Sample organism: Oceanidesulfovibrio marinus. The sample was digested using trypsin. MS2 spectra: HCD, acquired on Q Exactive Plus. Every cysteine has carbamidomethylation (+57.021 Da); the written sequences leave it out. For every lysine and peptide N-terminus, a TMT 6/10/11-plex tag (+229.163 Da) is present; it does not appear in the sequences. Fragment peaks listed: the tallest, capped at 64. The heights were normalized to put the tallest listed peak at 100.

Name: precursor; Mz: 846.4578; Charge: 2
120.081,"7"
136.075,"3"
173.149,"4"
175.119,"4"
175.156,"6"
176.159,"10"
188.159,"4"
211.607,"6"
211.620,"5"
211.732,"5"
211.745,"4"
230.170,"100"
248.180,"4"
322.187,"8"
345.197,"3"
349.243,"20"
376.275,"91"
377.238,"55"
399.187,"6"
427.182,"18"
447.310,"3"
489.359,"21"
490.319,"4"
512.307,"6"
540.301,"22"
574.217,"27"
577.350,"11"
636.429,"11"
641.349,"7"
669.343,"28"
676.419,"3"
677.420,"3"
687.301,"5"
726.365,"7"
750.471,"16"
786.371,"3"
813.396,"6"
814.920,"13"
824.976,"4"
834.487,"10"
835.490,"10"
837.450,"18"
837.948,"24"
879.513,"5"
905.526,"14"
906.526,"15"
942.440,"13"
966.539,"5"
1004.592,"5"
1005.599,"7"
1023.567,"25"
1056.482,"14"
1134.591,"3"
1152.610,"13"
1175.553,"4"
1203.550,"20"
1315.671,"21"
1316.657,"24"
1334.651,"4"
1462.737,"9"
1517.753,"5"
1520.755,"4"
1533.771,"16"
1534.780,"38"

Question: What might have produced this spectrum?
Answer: FYEGSENFIK
Probability correct: 99%
Could also be: nothing close

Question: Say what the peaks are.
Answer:
376.28: y1
489.36: y2
636.43: y3
750.47: y4
879.51: y5
966.54: y6
1023.57: y7
1152.61: y8
1315.67: y9
377.24: b1
540.30: b2
669.34: b3
726.37: b4
813.40: b5
942.44: b6
1056.48: b7
1203.55: b8
1134.59: y8-H2O
349.24: a1
512.31: a2
641.35: a3
1175.55: a8
837.45: precursor-H2O(2+)
837.95: precursor-NH3(2+)
120.08: imm F
136.08: imm Y
230.17: intact tag